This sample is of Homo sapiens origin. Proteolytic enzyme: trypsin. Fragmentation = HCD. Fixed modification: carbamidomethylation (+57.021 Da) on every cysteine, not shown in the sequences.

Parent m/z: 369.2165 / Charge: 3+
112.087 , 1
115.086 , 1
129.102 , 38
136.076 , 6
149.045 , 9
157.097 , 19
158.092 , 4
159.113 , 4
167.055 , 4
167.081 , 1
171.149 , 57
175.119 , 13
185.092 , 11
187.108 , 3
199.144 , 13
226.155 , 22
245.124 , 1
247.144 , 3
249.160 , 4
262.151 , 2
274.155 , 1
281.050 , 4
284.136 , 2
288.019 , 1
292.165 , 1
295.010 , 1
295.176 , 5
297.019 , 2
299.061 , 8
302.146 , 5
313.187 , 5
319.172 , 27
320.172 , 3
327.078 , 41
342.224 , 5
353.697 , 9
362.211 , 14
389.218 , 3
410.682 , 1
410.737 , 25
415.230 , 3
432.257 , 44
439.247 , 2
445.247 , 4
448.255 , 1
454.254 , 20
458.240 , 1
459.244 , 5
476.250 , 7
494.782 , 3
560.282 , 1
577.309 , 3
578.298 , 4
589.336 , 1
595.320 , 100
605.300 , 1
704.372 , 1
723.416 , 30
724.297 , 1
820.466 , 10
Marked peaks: 175.12 [y1 +R] | 262.15 [y2 +S] | 319.17 [y3 +G] | 432.26 [y4 +L] | 595.32 [y5 +Y] | 723.42 [y6 +K] | 362.21 [y6++] | 820.47 [y7 +P] | 410.74 [y7++] | 454.25 [y8++ +S] | 199.14 [b2 +VV] | 158.09 [y1-NH3] | 245.12 [y2-NH3] | 302.15 [y3-NH3] | 415.23 [y4-NH3] | 577.31 [y5-H2O] | 578.30 [y5-NH3] | 353.70 [y6-NH3++] | 445.25 [y8-H2O++] | 494.78 [y9-H2O++] | 171.15 [a2] | 157.10 [internal SP-CO] | 159.11 [internal VS-CO] | 167.08 [internal SP-H2O] | 185.09 [internal SP] | 187.11 [internal VS] | 226.16 [internal PK] | 292.17 [internal KY] | 295.18 [internal SPK-H2O] | 313.19 [internal SPK] | 389.22 [internal PKY] | 476.25 [internal SPKY] | 112.09 [imm R-NH3] | 136.08 [imm Y]
Top hit: VVSPKYLGSR
Est. probability: 99%
Modifications: none
Formula: C50H84N14O14
Share of listed intensity explained: 77%
Bond coverage: 8 of 9
Precursor neutral mass: 1104.628 Da
Residues whose order the peaks leave open: none